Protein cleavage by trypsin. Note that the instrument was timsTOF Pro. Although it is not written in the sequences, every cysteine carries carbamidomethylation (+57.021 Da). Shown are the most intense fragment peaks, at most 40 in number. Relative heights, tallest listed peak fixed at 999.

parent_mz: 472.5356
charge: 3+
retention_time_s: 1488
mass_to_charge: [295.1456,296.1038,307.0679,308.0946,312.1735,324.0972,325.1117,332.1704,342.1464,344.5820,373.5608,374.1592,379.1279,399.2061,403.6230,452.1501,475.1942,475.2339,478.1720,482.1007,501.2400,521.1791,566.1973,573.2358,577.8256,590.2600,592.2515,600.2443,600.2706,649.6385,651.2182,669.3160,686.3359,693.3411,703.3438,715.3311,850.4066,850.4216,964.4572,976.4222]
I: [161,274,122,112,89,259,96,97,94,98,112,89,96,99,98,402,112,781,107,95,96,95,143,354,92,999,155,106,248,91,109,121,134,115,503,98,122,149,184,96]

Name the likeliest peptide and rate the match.
  CYQNFLDYHR	99%

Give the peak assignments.
295.1456  y2-NH3
296.1038  a2
312.1735  y2
324.0972  b2
452.1501  b3
475.2339  y3
566.1973  b4
573.2358  y4-NH3
590.2600  y4
703.3438  y5
850.4216  y6
964.4572  y7

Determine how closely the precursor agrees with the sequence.
The error is -16.8 ppm relative to the theoretical m/z of 472.5435.

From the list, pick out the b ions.
b2, b3 and b4.